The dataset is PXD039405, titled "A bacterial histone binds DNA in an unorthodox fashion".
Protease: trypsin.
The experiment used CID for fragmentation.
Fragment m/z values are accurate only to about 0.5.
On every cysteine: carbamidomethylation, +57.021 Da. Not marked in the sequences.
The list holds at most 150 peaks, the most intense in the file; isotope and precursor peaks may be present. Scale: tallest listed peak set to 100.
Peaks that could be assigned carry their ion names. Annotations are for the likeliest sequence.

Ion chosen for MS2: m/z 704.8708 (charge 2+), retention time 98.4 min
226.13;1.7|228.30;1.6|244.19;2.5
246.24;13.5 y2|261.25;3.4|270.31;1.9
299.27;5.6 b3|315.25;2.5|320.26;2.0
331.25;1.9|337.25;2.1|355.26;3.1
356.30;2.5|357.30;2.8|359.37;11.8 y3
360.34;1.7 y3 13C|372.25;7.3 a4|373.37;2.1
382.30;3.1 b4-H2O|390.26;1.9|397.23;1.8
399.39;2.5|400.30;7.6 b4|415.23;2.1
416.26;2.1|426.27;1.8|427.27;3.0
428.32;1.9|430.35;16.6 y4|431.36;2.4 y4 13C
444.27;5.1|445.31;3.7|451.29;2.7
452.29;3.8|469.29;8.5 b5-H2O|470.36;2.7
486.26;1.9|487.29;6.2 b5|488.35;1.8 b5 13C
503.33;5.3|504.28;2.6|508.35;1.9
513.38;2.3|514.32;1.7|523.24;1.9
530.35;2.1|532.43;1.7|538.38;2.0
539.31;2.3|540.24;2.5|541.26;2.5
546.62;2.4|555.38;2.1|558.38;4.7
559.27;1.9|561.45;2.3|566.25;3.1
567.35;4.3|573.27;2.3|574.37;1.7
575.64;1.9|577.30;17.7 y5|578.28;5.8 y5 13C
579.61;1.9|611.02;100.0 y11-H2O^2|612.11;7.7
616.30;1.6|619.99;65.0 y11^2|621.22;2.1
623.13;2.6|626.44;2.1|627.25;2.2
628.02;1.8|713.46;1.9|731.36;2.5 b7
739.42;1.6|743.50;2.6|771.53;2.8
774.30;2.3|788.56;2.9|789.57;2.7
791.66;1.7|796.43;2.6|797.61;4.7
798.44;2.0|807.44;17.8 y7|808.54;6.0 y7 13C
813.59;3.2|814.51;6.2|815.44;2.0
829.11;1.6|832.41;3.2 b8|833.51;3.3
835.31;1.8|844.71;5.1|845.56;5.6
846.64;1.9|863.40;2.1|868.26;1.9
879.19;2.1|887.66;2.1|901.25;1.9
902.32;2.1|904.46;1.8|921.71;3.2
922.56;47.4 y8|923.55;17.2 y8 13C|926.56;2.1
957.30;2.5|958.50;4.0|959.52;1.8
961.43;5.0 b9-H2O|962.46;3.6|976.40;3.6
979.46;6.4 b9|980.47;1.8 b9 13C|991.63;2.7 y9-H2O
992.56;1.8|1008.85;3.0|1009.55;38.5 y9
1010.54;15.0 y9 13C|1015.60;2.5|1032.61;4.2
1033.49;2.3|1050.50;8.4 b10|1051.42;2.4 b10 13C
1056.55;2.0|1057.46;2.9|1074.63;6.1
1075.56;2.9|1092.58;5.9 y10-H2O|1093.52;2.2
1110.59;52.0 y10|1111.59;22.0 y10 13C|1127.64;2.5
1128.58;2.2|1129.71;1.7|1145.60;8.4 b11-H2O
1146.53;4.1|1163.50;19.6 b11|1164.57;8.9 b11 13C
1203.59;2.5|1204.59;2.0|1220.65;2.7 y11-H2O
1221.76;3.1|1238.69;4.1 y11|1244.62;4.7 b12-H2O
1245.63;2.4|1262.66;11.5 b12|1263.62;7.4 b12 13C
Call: GLQTSDETFAIVK
Match confidence: 0.99
Runners-up: none close
Theoretical neutral mass: 1407.7246 Da | Matched intensity: 67% | Backbone bonds with an ion: 11 of 12 | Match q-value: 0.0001 | Protein match: 3-hydroxybutyryl-CoA dehydrogenase (B9G79_09815, A0A1Z3N8R9) | Protein positions: 156-168 | Species: Bdellovibrio bacteriovorus | Precursor neutral mass: 1407.727 Da